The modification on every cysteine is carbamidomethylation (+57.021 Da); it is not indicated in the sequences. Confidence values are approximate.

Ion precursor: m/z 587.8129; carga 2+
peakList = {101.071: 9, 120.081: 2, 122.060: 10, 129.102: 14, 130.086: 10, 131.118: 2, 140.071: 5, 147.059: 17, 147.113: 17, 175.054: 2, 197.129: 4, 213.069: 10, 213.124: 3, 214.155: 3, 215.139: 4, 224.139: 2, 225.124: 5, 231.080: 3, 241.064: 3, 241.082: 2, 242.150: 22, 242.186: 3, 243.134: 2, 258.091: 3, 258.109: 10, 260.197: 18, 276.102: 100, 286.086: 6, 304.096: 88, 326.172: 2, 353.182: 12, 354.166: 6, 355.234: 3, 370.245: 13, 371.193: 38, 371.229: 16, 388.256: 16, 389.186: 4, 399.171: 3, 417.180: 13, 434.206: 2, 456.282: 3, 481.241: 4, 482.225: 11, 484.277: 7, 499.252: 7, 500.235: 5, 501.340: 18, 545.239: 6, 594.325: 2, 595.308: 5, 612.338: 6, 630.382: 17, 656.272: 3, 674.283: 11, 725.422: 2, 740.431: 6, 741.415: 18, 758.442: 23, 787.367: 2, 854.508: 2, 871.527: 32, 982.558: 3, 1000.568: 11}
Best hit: [+43.0058]-MEIQEIQLK - possible; alternatively [+43.0058]-MELQEIQLK - possible
I/L variants: identical fragment masses.
Observed mass: 1173.611 Da
Fragment ions (first sequence):
101.071,imm Q
129.102,y1-H2O+
130.086,y1-NH3+
147.059,a1+
147.113,y1+
175.054,b1+
214.155,int. IQ-CO
215.139,int. EI-CO
225.124,int. EI-H2O
242.150,int. IQ
242.186,y2-H2O+
243.134,int. EI
258.109,int. QE
260.197,y2+
276.102,a2+
286.086,b2-H2O+
304.096,b2+
353.182,int. EIQ-H2O
355.234,int. IQL
370.245,y3-H2O+
371.193,int. EIQ
371.229,y3-NH3+
388.256,y3+
389.186,a3+
399.171,b3-H2O+
417.180,b3+
484.277,int. IQEI
499.252,int. QEIQ
500.235,int. EIQE
501.340,y4+
545.239,b4+
630.382,y5+
656.272,b5-H2O+
674.283,b5+
740.431,y6-H2O+
741.415,y6-NH3+
758.442,y6+
787.367,b6+
871.527,y7+
982.558,y8-H2O+
1000.568,y8+

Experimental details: The sample was prepared from Homo sapiens. Sample details: clinical group: histologically normal; time: adult; material: heart; extract: SDS-PAGE gel protein fractionation; method: gel fractionation, LTQ Orbitrap Velos; fraction: 12. The protease used was trypsin. Fragmentation method: HCD.